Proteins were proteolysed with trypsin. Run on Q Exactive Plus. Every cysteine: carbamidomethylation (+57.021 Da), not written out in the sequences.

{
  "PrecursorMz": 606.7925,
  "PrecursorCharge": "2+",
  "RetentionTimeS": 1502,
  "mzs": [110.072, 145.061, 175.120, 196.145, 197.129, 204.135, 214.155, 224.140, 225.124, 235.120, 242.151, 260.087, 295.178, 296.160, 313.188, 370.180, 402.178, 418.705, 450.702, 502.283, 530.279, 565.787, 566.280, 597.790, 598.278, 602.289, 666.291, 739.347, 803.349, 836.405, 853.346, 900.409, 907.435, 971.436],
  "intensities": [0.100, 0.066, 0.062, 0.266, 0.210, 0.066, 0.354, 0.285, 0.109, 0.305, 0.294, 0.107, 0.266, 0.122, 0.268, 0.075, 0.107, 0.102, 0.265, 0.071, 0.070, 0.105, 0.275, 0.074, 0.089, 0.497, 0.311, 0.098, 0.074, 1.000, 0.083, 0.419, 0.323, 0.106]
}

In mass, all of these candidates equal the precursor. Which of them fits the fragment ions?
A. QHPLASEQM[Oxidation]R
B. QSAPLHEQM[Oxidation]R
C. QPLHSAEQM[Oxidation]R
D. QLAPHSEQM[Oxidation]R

Answer: D
Matching b and y ions: 2 for A, 1 for B, 1 for C and 9 for D.

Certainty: 0.99
Explained peaks: 110.072 [immonium H]; 175.120 [y1]; 214.155 [a2]; 224.140 [b2-18]; 225.124 [b2-17]; 235.120 [internal PH]; 242.151 [b2]; 295.178 [b3-18]; 296.160 [b3-17]; 313.188 [b3]; 370.180 [y6-64^2+]; 402.178 [y6^2+]; 418.705 [y7-64^2+]; 450.702 [y7^2+]; 530.279 [b5-17]; 597.790 [p-18^2+]; 598.278 [p-17^2+]; 602.289 [y5-64]; 666.291 [y5]; 739.347 [y6-64]; 803.349 [y6]; 836.405 [y7-64]; 900.409 [y7]; 907.435 [y8-64]; 971.436 [y8]